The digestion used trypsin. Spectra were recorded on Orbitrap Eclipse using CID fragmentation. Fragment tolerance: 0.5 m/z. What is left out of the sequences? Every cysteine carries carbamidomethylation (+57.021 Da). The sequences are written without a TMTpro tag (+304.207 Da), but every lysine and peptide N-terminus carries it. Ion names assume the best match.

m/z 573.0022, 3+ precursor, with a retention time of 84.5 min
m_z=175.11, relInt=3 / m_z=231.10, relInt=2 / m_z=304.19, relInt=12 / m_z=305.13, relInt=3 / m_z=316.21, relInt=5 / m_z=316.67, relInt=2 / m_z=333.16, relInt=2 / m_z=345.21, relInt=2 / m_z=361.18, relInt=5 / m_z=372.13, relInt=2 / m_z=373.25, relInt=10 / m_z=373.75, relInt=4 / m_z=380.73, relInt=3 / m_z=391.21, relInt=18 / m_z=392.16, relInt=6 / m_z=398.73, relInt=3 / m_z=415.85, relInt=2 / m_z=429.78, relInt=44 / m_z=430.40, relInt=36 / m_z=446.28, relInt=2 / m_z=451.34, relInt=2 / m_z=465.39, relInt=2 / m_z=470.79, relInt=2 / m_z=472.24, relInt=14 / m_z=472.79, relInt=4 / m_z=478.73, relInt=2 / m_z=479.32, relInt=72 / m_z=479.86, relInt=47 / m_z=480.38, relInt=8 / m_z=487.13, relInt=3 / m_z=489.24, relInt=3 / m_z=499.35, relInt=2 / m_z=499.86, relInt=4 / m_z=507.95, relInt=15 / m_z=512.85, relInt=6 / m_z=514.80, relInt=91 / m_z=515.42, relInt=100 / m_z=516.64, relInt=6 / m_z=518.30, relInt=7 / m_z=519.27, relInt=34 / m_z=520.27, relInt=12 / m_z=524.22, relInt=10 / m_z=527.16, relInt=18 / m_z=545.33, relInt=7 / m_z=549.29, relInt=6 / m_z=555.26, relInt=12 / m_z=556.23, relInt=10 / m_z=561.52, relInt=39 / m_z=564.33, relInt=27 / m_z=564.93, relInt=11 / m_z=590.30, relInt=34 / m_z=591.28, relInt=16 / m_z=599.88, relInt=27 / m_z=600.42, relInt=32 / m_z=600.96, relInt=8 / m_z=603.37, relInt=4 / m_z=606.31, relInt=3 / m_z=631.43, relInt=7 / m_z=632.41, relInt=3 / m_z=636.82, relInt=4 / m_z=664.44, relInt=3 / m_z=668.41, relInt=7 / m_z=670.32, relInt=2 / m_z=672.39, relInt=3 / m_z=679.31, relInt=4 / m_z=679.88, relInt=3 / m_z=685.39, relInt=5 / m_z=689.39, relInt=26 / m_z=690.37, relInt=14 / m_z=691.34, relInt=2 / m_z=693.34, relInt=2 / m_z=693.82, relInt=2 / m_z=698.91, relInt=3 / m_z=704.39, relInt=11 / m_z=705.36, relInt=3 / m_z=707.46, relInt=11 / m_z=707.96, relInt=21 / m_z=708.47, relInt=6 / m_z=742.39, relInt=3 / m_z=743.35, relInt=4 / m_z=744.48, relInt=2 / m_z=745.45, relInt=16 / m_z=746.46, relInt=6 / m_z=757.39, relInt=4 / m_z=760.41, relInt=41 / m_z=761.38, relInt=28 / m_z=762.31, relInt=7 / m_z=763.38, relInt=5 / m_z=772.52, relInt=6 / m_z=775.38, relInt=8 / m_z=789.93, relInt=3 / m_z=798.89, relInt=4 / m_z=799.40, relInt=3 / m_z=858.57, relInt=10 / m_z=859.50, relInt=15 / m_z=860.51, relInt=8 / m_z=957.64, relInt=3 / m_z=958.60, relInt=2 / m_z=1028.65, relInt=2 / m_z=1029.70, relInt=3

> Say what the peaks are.
175.11,y1
304.19,y2
391.21,y3
519.27,y4
590.30,y5
689.39,y6
760.41,y7
380.73,y7++
859.50,y8
430.40,y8++
631.43,b3
745.45,b4
858.57,b5
957.64,b6
479.32,b6++
1028.65,b7
514.80,b7++
564.33,b8++
599.88,b9++
707.46,b11++
373.25,y3-H2O or b4++
392.16,y3 isotope
520.27,y4 isotope
591.28,y5 isotope
632.41,b3 isotope
690.37,y6 isotope
746.46,b4 isotope
860.51,y8 isotope
958.60,b6 isotope

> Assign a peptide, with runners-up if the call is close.
1) NLVNLVAVAQSER (very strong)

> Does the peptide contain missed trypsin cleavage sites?
The peptide contains none.

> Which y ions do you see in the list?
y1, y2, y3, y4, y5, y6, y7 and y8.